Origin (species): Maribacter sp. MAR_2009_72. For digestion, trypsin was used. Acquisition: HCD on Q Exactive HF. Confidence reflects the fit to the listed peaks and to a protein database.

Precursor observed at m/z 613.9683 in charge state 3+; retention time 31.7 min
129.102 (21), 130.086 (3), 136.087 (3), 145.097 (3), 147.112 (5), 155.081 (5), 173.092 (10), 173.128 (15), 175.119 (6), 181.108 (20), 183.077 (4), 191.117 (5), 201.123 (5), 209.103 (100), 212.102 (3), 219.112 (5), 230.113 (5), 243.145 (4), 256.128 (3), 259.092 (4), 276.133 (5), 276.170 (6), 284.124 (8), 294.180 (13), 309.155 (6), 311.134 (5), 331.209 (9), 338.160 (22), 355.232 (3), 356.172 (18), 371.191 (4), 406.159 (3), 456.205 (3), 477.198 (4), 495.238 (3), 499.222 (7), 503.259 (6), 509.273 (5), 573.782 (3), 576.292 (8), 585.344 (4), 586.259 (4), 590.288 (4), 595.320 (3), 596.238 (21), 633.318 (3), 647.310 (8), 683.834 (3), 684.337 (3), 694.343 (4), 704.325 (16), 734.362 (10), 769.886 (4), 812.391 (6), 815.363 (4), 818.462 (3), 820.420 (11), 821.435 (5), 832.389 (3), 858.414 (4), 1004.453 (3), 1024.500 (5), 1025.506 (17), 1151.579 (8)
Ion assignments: y1 +K (147.112) | y2 +F (294.180) | y6 (812.391) | y9 +PNK (1151.579) | y9++ (576.292) | y10++ +N (633.318) | y11++ +T (683.834) | y12++ +T (734.362) | y13++ +A (769.886) | y14++ +T (820.420) | y1-H2O (129.102) | y1-NH3 (130.086) | y2-H2O (276.170) | y5-H2O (647.310) | b2-H2O (183.077) | b3-H2O (284.124) | b5-H2O (456.205) | a2 (173.092) | y11++ 13C (684.337)
First choice: EATATTNPNKFQQDFK
Confidence: 0.99
Theoretical neutral mass: 1838.8799 Da
Mass error: +1.7 ppm
Backbone bonds with an ion: 9 of 15
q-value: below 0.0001
Neutral mass: 1838.883 Da